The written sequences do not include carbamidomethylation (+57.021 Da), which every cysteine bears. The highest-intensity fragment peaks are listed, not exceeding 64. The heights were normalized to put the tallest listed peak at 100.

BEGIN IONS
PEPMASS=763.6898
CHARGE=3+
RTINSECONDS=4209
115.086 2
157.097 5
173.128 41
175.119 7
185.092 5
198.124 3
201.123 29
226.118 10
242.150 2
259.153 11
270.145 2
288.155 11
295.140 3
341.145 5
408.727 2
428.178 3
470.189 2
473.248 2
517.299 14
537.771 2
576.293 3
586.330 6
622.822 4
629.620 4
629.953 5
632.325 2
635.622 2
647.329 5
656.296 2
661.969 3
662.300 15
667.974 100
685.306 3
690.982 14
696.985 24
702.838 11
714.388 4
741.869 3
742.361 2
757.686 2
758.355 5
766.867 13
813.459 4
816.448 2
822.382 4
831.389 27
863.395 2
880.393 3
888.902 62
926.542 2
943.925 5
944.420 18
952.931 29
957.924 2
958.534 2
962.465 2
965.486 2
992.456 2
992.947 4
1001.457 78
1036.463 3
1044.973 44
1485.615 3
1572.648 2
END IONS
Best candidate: SLSPQDEQCAVEEALDWRR, secure
Formula: C95H149N29O35S | Calculated monoisotopic mass: 2288.0492 Da | Mass error: -0.7 ppm | Bond coverage: 14 of 18 | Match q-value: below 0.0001 | Source protein: E3 ubiquitin-protein ligase RNF213 (RNF213, Q63HN8) | Order not shown by the fragments: S1-L2, A10-V11, A14-L15, W17-R18
Peaks accounted for:
157.10  internal-SP-28
173.13  a2
175.12  y1
185.09  internal-SP
198.12  internal-PQ-28
201.12  b2
226.12  internal-PQ
259.15  y3^2
270.15  b3-18
288.16  b3
341.15  internal-PQD
408.73  y6^2
428.18  internal-SPQD
470.19  internal-PQDE
473.25  y7^2
517.30  y3
537.77  y8^2
622.82  y10^2
632.33  y4
667.97  y16^3
696.99  y17^3
702.84  y11^2
757.69  prec-18^3
758.36  y12-17^2
766.87  y12^2
816.45  y6
822.38  y13-18^2
831.39  y13^2
880.39  y14-17^2
888.90  y14^2
943.93  y15-18^2
944.42  y15-17^2
952.93  y15^2
992.46  y16-18^2
992.95  y16-17^2
1001.46  y16^2
1036.46  y17-17^2
1044.97  y17^2

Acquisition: Taxonomy: Homo sapiens. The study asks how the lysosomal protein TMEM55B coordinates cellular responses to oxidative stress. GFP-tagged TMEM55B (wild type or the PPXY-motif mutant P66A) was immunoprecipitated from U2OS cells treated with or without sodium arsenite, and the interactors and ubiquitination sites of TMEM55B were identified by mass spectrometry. Recorded for this sample: strain: U2OS; material: cells; genotype: overexpression of TMEM55B-GFP; extract: GFP immunoprecipitation, gel bands. Proteolysis was carried out with trypsin. Acquired on Orbitrap Fusion Lumos with HCD.